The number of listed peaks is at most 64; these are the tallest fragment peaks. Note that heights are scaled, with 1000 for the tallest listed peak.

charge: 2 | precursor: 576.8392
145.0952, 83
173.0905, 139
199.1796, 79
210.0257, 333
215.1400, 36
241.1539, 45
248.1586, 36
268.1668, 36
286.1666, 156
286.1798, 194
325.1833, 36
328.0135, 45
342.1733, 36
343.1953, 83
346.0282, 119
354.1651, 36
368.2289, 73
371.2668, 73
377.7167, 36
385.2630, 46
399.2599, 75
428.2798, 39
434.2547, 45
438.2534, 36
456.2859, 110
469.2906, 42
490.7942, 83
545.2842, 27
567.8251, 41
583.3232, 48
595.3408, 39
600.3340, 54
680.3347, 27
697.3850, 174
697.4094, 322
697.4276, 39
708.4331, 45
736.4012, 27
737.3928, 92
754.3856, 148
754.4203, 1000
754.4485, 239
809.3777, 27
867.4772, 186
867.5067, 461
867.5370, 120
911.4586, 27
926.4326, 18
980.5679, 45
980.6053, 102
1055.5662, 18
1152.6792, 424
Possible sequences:
1. TAIIGPNTPIR, 99%
Formula: C51H89N15O15; Calculated monoisotopic mass: 1151.6663 Da; Intensity explained: 59%; Bonds covered: 5 of 10; Measured neutral mass: 1151.664 Da; Specificity: one end was not made by the enzyme; Residues whose order the peaks leave open: T1-A2, P6-T8, P9-R11
Assignments:
145.0952, 83 "a2"
173.0905, 139 "b2"
199.1796, 79 "unknown"
210.0257, 333 "unknown"
215.1400, 36 "unknown"
241.1539, 45 "unknown"
248.1586, 36 "unknown"
268.1668, 36 "b3-H2O"
286.1666, 156 "unknown"
286.1798, 194 "b3"
325.1833, 36 "unknown"
328.0135, 45 "unknown"
342.1733, 36 "unknown"
343.1953, 83 "unknown"
346.0282, 119 "unknown"
354.1651, 36 "unknown"
368.2289, 73 "y3-NH3"
371.2668, 73 "a4"
377.7167, 36 "y7^2"
385.2630, 46 "y3"
399.2599, 75 "b4"
428.2798, 39 "unknown"
434.2547, 45 "y8^2"
438.2534, 36 "unknown"
456.2859, 110 "b5"
469.2906, 42 "unknown"
490.7942, 83 "y9^2"
545.2842, 27 "unknown"
567.8251, 41 "precursor-H2O^2"
583.3232, 48 "y5-NH3"
595.3408, 39 "unknown"
600.3340, 54 "unknown"
680.3347, 27 "unknown"
697.3850, 174 "unknown"
697.4094, 322 "y6"
697.4276, 39 "unknown"
708.4331, 45 "unknown"
736.4012, 27 "y7-H2O"
737.3928, 92 "y7-NH3"
754.3856, 148 "unknown"
754.4203, 1000 "y7"
754.4485, 239 "unknown"
809.3777, 27 "unknown"
867.4772, 186 "unknown"
867.5067, 461 "y8"
867.5370, 120 "unknown"
911.4586, 27 "unknown"
926.4326, 18 "unknown"
980.5679, 45 "unknown"
980.6053, 102 "y9"
1055.5662, 18 "unknown"
1152.6792, 424 "precursor"

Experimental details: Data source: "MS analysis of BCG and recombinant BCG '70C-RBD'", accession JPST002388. Cleavage enzyme: trypsin. Instrument used: TripleTOF 5600.